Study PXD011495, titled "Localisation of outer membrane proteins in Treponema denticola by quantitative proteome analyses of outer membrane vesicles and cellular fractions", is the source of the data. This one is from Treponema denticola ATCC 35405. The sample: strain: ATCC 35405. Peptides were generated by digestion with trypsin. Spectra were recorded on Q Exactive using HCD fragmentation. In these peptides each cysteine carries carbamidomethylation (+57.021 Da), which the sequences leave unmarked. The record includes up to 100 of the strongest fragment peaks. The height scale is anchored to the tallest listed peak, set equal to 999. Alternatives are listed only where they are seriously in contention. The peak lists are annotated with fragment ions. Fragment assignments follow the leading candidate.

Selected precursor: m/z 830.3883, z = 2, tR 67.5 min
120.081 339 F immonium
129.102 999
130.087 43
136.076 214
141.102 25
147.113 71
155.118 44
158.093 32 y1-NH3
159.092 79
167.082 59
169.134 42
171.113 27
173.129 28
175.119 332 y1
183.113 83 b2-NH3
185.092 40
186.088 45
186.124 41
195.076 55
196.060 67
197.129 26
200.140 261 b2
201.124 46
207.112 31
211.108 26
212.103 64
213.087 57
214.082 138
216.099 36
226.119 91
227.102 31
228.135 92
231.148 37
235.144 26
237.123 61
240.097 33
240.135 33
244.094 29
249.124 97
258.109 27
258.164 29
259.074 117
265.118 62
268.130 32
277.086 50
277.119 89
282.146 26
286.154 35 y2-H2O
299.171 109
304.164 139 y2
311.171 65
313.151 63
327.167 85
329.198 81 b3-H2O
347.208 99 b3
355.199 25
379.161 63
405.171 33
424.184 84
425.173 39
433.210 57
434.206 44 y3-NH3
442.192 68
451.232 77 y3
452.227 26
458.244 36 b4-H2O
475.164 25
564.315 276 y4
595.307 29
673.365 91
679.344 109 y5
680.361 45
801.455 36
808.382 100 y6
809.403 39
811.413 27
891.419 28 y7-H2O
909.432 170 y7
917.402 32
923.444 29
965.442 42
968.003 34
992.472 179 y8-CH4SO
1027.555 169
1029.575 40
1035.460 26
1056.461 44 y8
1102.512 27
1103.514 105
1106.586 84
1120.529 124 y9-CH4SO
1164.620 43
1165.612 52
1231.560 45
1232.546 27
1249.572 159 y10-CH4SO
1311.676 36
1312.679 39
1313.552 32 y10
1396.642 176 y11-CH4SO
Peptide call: AKFEQM(ox)TEDLFER, high
Modified residues: oxidation on M6; Elemental formula: C72H110N18O25S; Monoisotopic mass: 1658.7610 Da; Precursor mass error: +0.6 ppm; Share of listed intensity explained: 37%; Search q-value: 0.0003; Protein: Chaperone protein DnaK (dnaK, Q73Q16); Location: 297-309; Precursor neutral mass: 1658.762 Da; Residues whose order the peaks leave open: A1-K2, E4-Q5